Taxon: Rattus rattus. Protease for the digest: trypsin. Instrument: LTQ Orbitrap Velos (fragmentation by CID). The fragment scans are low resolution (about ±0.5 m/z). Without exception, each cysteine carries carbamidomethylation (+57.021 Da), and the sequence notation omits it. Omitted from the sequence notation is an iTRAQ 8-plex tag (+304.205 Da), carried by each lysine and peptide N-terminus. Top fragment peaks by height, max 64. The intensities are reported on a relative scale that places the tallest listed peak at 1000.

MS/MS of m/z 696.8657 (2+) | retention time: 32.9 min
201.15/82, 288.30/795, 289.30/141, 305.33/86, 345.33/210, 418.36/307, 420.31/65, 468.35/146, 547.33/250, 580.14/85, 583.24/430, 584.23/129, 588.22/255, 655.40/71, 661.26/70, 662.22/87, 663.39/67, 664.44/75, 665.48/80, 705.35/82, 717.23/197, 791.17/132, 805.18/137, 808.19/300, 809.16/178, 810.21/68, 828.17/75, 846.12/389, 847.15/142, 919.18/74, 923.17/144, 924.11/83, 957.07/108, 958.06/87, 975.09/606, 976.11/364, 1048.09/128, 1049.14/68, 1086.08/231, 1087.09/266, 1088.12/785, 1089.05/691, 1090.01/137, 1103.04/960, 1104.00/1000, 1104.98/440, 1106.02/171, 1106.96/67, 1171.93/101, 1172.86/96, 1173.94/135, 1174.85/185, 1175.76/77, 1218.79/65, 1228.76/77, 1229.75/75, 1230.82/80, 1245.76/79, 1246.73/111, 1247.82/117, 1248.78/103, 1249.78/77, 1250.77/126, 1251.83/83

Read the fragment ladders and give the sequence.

Taking the precursor at m/z 696.8657 with its charge of 2+, we get a neutral mass of 1391.717 Da.

From a start of water plus a proton (19.018), the y ions read from the C-terminal end:
y2 288.30: +269.28 = possibly L/I + R (order not shown)
y3 345.33: +57.03 = G
y5 588.22: +242.89 = possibly D + Q, or E + N, or G + W, or R + S (order not shown)
y6 717.23: +129.01 = E
y7 846.12: +128.89 = E
y8 975.09: +128.97 = E
Interval from the last y ion to the full peptide (MH+): 417.63 = L/I with the terminal +304.21

b ladder (N-terminus first), start = proton (1.007):
b1 418.36: +417.35 = L/I with the terminal +304.21
b2 547.33: +128.97 = E
b 1218.79: +671.46 = a stretch that the mass alone does not identify
Mass difference, last b ion to MH+ minus H2O: 155.92 = R

Joining the ladders at b 1218.79 and y 288.30: 113.36 = L/I

Combined: LEEE[242.89]GLR. These steps give only the mass of each gap. I and L are not distinguished.

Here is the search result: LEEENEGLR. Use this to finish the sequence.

- NE: calculated 243.086, observed 242.89
The whole peptide comes to 1391.720 Da, against 1391.717 measured.

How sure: very strong
Peak identities:
- y2, 288.30
- y8, 975.09
- y7, 846.12
- y8 13C, 976.11
- b1, 418.36
- y5, 588.22
- b2, 547.33
- y3, 345.33
- y6, 717.23
- y7 13C, 847.15
- b8, 1218.79